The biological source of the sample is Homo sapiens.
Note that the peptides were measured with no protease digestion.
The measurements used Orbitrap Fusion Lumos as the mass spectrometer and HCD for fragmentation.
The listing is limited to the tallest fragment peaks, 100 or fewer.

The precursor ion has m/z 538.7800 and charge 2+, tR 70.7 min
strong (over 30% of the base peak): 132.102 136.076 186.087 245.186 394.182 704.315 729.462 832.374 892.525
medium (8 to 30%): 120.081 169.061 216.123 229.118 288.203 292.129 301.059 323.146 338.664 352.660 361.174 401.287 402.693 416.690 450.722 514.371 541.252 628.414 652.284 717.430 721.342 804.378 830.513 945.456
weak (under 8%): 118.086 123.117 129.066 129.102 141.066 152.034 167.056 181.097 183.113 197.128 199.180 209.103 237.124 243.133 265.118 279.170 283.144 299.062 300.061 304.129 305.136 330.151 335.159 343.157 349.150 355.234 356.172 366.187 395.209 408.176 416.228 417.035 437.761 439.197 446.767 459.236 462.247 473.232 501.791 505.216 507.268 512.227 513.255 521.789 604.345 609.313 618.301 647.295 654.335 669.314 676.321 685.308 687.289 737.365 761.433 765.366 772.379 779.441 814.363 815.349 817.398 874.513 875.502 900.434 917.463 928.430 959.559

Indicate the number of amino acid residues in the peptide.
It has 9 residues.

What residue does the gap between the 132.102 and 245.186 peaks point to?
Subtraction gives 113.084, which matches the residue mass of leucine or isoleucine (L/I) (113.084).

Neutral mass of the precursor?
Neutral mass: 1075.545 Da; formula: (m/z − 1.00728) × 2.

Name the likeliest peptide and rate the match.
GQHAFYQLI
Estimated confidence: 0.99
Competing matches: none in contention

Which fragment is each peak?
{"imm F": 120.08, "y1": 132.10, "imm Y": 136.08, "b2-NH3": 169.06, "b2": 186.09, "HA internal": 209.10, "y2": 245.19, "YQ internal": 292.13, "b3-H2O": 305.14, "b3": 323.15, "b6^2+": 352.66, "y3-H2O": 355.23, "HAF internal": 356.17, "a4": 366.19, "b4": 394.18, "b7-NH3^2+": 408.18, "b7^2+": 416.69, "FYQ internal": 439.20, "b8^2+": 473.23, "a5": 513.26, "b5": 541.25, "a6": 676.32, "b6-NH3": 687.29, "b6": 704.32, "a7": 804.38, "b7-H2O": 814.36, "b7-NH3": 815.35, "b7": 832.37, "a8": 917.46, "b8-NH3": 928.43, "b8": 945.46}